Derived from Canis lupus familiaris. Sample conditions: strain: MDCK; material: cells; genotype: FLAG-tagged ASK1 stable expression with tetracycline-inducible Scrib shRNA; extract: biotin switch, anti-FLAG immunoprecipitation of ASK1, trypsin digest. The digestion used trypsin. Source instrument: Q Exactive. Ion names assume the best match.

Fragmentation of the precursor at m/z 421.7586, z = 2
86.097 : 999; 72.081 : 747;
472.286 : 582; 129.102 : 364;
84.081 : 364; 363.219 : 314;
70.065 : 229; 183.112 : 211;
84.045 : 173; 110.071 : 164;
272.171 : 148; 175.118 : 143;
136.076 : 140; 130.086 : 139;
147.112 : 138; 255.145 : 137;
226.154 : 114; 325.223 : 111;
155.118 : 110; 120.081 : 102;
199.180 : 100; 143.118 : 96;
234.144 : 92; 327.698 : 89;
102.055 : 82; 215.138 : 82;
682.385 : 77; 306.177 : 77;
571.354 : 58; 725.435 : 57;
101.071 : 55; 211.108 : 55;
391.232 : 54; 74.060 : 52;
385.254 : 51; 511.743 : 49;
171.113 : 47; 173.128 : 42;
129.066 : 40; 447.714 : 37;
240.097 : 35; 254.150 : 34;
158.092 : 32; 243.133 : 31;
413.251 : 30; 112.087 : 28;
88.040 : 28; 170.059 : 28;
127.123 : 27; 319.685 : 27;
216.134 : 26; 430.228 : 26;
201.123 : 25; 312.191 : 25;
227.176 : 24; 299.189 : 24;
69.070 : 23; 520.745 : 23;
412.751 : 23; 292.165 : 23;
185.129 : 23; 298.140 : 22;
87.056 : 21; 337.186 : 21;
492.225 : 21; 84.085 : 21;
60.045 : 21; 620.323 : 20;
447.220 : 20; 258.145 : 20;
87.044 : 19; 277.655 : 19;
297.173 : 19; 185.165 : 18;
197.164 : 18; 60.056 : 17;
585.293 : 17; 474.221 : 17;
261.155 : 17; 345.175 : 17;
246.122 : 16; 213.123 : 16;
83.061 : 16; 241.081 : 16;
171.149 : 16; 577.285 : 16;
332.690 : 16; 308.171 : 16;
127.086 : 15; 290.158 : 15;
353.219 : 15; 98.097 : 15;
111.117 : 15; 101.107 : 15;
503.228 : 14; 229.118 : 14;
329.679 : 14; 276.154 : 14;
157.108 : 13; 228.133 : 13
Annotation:
| m/z | ion |
|---|---|
| 175.118 | y1 |
| 272.171 | y2 |
| 385.254 | y3 |
| 472.286 | y4 |
| 171.113 | b2 |
| 157.108 | y1-H2O |
| 158.092 | y1-NH3 |
| 255.145 | y2-NH3 |
| 228.133 | y4-NH3++ |
| 327.698 | y6-H2O++ |
| 725.435 | y7-H2O |
| 363.219 | y7-H2O++ |
| 254.150 | b3-H2O |
| 353.219 | b4-H2O |
| 143.118 | a2 |
| 412.751 | parent-H2O++ |
| 173.128 | int. TV-CO |
| 183.112 | int. TV-H2O |
| 201.123 | int. TV |
| 60.045 | imm. S |
| 70.065 | imm. P |
| 72.081 | imm. V |
| 74.060 | imm. T |
| 86.097 | imm. L/I |
| 112.087 | imm. R-NH3 |
Peptide: VATVSLPR (70%)
Observed mass: 841.503 Da